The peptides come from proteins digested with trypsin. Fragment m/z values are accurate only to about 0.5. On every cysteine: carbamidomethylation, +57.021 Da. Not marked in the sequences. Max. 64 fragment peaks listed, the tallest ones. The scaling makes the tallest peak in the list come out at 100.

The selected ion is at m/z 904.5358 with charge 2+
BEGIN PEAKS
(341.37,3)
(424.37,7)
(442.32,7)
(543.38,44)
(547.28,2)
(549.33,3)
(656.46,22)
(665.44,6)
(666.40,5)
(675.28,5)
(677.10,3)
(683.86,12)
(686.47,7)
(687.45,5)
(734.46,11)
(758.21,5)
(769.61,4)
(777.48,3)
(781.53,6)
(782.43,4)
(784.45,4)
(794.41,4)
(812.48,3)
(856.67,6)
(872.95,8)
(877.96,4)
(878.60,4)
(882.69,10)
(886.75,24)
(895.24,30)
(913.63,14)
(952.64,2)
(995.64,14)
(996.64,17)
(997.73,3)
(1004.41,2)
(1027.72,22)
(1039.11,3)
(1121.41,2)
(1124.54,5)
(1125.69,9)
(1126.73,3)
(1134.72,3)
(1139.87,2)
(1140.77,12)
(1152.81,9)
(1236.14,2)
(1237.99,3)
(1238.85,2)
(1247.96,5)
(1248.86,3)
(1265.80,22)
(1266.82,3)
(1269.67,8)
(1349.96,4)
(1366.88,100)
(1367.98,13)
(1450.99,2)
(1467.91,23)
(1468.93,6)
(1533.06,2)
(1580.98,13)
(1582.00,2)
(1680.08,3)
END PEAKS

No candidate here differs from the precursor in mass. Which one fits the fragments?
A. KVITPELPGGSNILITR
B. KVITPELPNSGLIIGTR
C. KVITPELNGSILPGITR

C; KVITPELNGSILPGITR. Count of matched b and y ions: 14 for A, 14 for B and 23 for C.

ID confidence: 99%
Assigned peaks:
543.38,y5
656.46,y6
769.61,y7
856.67,y8
913.63,y9
1027.72,y10
1140.77,y11
1269.67,y12
1366.88,y13
683.86,y13^2+
1467.91,y14
734.46,y14^2+
1580.98,y15
1680.08,y16
341.37,b3
442.32,b4
781.53,b7
952.64,b9
1152.81,b11
1265.80,b12
1533.06,b15
1450.99,y14-NH3
424.37,b4-H2O
878.60,b8-NH3
1134.72,b11-H2O
895.24,prec-H2O^2+
782.43,b7 iso1
1266.82,b12 iso1
1367.98,y13 iso1
1468.93,y14 iso1
1582.00,y15 iso1